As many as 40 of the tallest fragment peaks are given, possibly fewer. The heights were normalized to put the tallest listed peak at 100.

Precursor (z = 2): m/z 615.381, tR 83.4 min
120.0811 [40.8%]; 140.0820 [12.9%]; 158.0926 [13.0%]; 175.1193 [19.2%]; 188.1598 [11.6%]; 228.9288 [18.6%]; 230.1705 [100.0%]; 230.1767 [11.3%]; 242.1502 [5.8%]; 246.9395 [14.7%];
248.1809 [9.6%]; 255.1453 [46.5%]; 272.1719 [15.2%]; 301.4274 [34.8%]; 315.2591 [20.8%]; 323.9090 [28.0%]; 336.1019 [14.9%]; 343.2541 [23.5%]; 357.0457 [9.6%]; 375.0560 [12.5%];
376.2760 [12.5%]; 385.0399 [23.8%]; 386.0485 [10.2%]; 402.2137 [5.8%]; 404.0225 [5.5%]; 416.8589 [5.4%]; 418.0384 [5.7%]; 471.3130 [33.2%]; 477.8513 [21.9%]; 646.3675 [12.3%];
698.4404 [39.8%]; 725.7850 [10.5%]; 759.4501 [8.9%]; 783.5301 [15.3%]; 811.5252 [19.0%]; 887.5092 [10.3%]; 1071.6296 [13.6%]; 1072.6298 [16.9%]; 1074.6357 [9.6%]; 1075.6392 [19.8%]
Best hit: [TMT6plex]-IQIGGLFPR [0.99]
Modified residues: a TMT 6/10/11-plex tag on the N-terminus
Formula: C55[13C]4H97N14[15N]O13
Theoretical neutral mass: 1228.7495 Da
Matched intensity: 56%
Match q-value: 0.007
Measured neutral mass: 1228.747 Da
Order not shown by the fragments: none
Annotation: 175.1193 = y1, 272.1719 = y2, 646.3675 = y6, 759.4501 = y7, 887.5092 = y8, 343.2541 = b1, 471.3130 = b2, 698.4404 = b5, 811.5252 = b6, 158.0926 = y1-NH3, 255.1453 = y2-NH3, 402.2137 = y3-NH3, 315.2591 = a1, 783.5301 = a6, 242.1502 = internal QI, 120.0811 = immonium F, 230.1705 = intact tag

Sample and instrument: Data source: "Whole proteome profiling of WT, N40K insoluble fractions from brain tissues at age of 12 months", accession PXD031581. The origin of the sample is Mus musculus. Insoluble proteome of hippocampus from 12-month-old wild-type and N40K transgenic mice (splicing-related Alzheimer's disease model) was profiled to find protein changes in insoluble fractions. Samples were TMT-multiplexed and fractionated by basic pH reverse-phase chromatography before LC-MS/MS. Hippocampus extracted with RIPA; insoluble pellet in 8 M urea/2% SDS, in-gel digestion, TMT labeling, basic pH RP-HPLC into 80 fractions, 2.5 h C18 nanoLC gradient, Q Exactive HF data-dependent MS/MS. Experimental condition: run type: fraction series; material: hippocampus; time: 12 months of age; extract: RIPA-insoluble fraction (8 M urea, 2% SDS); tmt mix: wild type and N40K transgenic; fraction: 35. Digestion was done with trypsin. How were the spectra acquired? On Q Exactive HF, using HCD.